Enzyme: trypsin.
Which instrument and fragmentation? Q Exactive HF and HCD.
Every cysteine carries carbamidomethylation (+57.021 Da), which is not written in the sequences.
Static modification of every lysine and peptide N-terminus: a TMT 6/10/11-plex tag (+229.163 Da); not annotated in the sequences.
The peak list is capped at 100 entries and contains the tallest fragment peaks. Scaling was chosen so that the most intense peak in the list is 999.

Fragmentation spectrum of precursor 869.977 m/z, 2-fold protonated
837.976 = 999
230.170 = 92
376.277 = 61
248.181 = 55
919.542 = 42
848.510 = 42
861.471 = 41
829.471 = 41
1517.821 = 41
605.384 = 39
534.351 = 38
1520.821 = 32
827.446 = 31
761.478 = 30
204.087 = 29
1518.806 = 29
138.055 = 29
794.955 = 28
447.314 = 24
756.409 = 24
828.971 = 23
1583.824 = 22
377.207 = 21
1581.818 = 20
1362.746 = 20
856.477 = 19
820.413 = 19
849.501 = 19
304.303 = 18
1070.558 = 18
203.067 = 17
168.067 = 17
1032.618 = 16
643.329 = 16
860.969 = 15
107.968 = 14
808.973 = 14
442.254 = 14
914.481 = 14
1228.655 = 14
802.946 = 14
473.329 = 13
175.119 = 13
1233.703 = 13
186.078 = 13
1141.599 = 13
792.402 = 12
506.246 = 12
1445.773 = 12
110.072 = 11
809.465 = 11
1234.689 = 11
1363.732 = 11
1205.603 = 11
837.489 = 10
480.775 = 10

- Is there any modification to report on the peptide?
  Yes, namely oxidation on M1.

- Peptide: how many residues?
  The peptide is 13 residues long.

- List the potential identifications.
    M[+15.9949]ENSLASGVASAK	confident, 99%

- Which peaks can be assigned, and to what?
  m/z 230.170: intact tag
m/z 376.277: y1
m/z 377.207: b1
m/z 442.254: b2-CH4SO
m/z 447.314: y2
m/z 506.246: b2
m/z 534.351: y3
m/z 605.384: y4
m/z 643.329: b4-CH4SO
m/z 756.409: b5-CH4SO
m/z 761.478: y6
m/z 820.413: b5
m/z 827.446: b6-CH4SO
m/z 837.976: p-CH4SO(2+)
m/z 848.510: y7
m/z 860.969: p-H2O(2+)
m/z 861.471: p-NH3(2+)
m/z 914.481: b7-CH4SO
m/z 919.542: y8
m/z 1032.618: y9
m/z 1205.603: b10
m/z 1233.703: y11
m/z 1362.746: y12